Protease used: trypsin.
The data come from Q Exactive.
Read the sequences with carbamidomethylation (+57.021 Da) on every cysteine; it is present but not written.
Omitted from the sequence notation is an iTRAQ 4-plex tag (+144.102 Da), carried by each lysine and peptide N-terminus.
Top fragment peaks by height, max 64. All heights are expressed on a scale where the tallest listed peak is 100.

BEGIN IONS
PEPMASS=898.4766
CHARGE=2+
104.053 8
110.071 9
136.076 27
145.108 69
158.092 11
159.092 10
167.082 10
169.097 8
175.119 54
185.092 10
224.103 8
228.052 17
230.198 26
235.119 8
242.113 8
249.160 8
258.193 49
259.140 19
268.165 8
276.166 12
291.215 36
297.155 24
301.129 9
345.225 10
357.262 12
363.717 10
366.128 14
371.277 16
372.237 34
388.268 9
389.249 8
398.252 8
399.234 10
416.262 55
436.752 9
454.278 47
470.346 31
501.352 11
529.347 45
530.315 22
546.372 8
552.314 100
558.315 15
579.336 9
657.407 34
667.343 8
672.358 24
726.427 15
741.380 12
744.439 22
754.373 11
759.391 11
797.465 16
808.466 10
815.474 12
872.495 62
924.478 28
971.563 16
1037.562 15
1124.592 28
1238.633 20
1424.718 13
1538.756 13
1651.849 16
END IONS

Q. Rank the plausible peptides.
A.
1) LNWNSLGISDYITR (prob. 99%)

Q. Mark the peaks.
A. 136.076 = immonium Y; 145.108 = intact tag; 158.092 = y1-NH3; 159.092 = immonium W; 175.119 = y1; 230.198 = a1; 258.193 = b1; 259.140 = y2-NH3; 276.166 = y2; 301.129 = NW internal; 366.128 = SDY internal; 372.237 = b2; 389.249 = y3; 530.315 = a3; 552.314 = y4; 558.315 = b3; 667.343 = y5; 672.358 = b4; 741.380 = b5-H2O; 754.373 = y6; 759.391 = b5; 924.478 = y8; 1037.562 = y9; 1124.592 = y10; 1238.633 = y11; 1424.718 = y12; 1538.756 = y13